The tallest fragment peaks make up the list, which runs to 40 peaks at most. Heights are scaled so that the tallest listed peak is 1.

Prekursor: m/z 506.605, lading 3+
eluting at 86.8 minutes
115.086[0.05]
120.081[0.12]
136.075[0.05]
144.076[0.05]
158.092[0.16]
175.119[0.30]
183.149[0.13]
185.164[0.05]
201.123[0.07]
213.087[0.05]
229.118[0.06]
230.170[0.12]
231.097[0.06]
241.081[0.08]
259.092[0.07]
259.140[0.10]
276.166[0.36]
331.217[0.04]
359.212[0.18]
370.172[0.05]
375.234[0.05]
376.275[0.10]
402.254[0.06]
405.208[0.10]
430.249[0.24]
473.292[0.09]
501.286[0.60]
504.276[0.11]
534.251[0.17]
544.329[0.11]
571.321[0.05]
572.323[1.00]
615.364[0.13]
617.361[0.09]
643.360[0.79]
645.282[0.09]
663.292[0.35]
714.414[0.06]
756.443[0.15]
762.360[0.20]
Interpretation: (+229.16)-EAAAALVEEETR
Certainty: very strong
Modifications: a TMT 6/10/11-plex tag on the N-terminus
Chemical formula: C61[13C]4H109N16[15N]O24
Monoisotopic mass: 1516.7936 Da
Explained intensity: 86%
Backbone bonds with an ion: 11 of 11
From protein: Pre-mRNA-splicing factor SPF27 (BCAS2, O75934)
Residues: 30-41
Neutral mass: 1516.793 Da
Ion assignments:
572.323: b4
643.360: b5
501.286: b3
276.166: y2
663.292: y5
175.119: y1
430.249: b2
762.360: y6
359.212: b1
534.251: y4
158.092: y1-NH3
756.443: b6
615.364: a5
230.170: intact tag
544.329: a4
405.208: y3
259.140: y2-NH3
645.282: y5-H2O
473.292: a3
241.081: internal EE-H2O
259.092: internal EE
201.123: internal VE-CO
231.097: internal ET
402.254: a2
229.118: internal VE
213.087: internal ET-H2O
331.217: a1

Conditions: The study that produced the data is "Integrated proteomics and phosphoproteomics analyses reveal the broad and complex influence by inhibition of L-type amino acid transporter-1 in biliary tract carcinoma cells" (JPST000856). The sample was obtained from Homo sapiens. Sample conditions: strain: KKU-213; material: biliary tract cancer cells; extract: whole proteome. The digestion used trypsin. Acquisition was done on Q Exactive.